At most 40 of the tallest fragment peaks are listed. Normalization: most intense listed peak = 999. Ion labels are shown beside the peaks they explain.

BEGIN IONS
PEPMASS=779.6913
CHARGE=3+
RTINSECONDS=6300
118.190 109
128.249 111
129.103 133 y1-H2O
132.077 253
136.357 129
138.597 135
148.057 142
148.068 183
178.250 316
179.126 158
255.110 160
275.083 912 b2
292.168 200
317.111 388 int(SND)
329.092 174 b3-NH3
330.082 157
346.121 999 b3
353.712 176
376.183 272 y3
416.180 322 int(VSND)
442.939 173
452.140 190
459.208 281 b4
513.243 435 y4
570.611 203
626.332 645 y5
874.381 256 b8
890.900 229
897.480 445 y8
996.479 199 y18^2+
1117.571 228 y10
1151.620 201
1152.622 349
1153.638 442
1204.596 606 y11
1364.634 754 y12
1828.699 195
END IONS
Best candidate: NC(cam)ALVSNDVC(cam)SGYTAVLHNDK (near certain, 99%)
Theoretical neutral mass: 2336.0525 Da
Error: -0.2 ppm
Cleavages seen: 11 of 20
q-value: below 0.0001
Protein match: Fungal lipase-type domain-containing protein (CELE_F28H7.3, Q19891)
Position in protein: 69-89
Protein's organism: Caenorhabditis elegans

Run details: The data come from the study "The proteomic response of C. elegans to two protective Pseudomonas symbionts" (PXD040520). The sample comes from Caenorhabditis elegans. Digestion protease: trypsin. Acquisition: HCD on Orbitrap Fusion Lumos.